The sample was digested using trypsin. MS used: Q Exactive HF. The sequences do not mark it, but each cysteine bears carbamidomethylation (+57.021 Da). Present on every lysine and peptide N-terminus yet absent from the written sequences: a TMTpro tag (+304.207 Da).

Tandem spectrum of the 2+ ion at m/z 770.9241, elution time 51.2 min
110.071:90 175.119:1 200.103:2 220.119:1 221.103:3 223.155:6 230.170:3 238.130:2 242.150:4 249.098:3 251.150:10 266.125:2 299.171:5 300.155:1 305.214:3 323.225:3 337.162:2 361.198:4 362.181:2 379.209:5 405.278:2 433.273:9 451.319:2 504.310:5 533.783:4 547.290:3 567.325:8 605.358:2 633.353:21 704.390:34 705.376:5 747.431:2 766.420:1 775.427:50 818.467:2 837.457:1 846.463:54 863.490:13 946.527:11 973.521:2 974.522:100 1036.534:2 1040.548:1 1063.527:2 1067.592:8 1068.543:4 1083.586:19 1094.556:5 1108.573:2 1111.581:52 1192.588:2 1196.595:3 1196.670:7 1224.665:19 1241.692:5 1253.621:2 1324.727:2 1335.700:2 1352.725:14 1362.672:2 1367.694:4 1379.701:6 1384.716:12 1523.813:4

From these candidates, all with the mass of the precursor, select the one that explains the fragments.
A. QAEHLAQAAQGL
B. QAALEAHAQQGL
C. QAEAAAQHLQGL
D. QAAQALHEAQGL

QAEAAAQHLQGL, labeled C. b and y ions that find a matching peak: 7 for A, 6 for B, 15 for C and 6 for D.

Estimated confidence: 0.99
Peak identities: 974.522 = b7; 110.071 = imm H; 846.463 = b6; 1111.581 = b8; 775.427 = b5; 704.390 = b4; 633.353 = b3; 1224.665 = b9; 1083.586 = a8; 1352.725 = b10; 946.527 = a7; 251.150 = internal HL; 433.273 = b1; 567.325 = y5; 1196.670 = a9; 223.155 = internal HL-CO; 1094.556 = b8-NH3; 379.209 = internal QHL; 504.310 = b2; 299.171 = y3-H2O; 705.376 = b11++; 242.150 = internal LQ; 547.290 = b8-H2O++; 305.214 = tag ion; 200.103 = internal AQ; 337.162 = internal AQH; 1324.727 = a10; 747.431 = a5; 818.467 = a6; 238.130 = internal QH-CO; 1108.573 = y11; 266.125 = internal QH; 1335.700 = b10-NH3; 605.358 = a3; 405.278 = a1; 766.420 = y7; 300.155 = y3-NH3; 837.457 = y8